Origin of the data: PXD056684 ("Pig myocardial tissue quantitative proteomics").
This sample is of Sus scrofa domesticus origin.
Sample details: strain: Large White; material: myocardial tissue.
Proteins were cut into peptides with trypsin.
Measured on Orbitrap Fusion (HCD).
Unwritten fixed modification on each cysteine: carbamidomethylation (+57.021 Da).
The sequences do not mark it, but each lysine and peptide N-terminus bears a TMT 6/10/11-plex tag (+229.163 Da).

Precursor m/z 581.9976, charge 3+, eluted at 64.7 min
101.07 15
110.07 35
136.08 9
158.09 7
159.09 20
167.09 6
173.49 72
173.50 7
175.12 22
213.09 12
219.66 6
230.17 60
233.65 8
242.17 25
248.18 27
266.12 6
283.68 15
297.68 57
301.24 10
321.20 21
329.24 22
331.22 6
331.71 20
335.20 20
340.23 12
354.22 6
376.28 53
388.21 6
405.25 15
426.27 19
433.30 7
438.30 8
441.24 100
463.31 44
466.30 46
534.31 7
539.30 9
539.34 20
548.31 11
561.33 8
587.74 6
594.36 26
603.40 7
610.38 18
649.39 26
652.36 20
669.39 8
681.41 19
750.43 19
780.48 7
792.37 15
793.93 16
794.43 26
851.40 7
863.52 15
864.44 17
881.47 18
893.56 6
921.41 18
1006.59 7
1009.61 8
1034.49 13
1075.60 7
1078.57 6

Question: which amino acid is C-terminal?
K (lysine).

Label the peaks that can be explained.
376.28: y1 +K; 463.31: y2 +S; 649.39: y3 +W; 750.43: y4 +T; 863.52: y5 +I; 1075.60: y7 +PD; 669.39: b4; 335.20: b4 2+; 881.47: b6 +PD; 441.24: b6 2+; 548.31: b8 2+ +IT; 426.27: b2-NH3; 652.36: b4-NH3; 864.44: b6-NH3; 1078.57: b8-NH3; 539.30: b8-H2O 2+; 159.09: imm. W; 230.17: intact tag

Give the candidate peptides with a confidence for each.
GRPEPDITWSK, 99%

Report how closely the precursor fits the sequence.
Against the calculated m/z of 581.9980, the error is -0.7 ppm.